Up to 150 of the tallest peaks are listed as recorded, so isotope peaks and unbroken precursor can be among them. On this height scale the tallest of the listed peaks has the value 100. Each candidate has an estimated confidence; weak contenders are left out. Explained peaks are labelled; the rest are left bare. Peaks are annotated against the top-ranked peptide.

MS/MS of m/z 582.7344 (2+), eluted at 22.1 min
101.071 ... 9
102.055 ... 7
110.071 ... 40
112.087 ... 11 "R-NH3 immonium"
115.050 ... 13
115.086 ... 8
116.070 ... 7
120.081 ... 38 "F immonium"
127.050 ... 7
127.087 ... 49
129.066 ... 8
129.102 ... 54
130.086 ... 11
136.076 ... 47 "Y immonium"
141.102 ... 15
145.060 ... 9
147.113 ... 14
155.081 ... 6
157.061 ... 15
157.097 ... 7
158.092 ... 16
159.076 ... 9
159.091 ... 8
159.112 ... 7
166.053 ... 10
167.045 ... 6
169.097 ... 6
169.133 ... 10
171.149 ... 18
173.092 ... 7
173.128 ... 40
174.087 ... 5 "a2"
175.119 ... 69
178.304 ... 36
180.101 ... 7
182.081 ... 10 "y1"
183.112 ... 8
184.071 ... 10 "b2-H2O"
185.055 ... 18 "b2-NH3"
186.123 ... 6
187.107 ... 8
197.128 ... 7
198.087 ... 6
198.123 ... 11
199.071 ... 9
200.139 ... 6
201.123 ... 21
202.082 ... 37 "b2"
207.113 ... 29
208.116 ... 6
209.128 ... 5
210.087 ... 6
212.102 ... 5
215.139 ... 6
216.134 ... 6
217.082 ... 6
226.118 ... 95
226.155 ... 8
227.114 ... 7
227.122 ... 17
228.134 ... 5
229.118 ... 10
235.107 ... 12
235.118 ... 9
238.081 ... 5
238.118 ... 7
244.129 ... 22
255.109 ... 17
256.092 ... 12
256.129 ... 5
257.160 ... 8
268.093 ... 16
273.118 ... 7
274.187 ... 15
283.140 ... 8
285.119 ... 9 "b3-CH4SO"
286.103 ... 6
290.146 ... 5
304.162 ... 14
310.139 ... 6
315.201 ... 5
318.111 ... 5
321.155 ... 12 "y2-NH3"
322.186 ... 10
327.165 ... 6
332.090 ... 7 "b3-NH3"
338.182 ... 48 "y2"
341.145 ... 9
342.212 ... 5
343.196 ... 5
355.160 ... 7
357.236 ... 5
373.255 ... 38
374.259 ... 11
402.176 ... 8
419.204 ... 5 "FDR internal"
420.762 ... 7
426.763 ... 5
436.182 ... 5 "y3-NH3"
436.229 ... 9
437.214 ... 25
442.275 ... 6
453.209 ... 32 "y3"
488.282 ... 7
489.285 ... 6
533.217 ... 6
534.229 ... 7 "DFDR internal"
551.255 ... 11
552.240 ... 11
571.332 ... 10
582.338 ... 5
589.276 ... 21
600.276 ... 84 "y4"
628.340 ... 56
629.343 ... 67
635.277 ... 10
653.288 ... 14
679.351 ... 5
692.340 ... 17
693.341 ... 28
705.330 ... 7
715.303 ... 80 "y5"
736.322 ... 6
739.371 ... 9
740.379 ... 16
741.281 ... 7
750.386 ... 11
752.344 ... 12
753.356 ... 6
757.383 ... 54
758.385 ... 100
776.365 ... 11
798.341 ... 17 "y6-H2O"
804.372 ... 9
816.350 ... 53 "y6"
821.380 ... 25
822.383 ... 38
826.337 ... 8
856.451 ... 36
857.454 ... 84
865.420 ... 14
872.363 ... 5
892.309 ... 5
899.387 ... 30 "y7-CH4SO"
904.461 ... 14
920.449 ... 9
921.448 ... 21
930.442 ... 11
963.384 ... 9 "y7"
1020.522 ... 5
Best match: SNM[+15.9949]TDFDRY
Certainty: very high
Modifications: oxidation on M3
Formula: C48H69N13O19S
Bond coverage: 7 of 8
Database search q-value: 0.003
Organism: Scylla paramamosain
Observed mass: 1163.454 Da
Cleavage: one end was not made by the enzyme

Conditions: The sample was taken from Scylla paramamosain. Digestion was done with trypsin. Fragmentation was carried out by HCD, with Orbitrap Fusion Lumos as the instrument.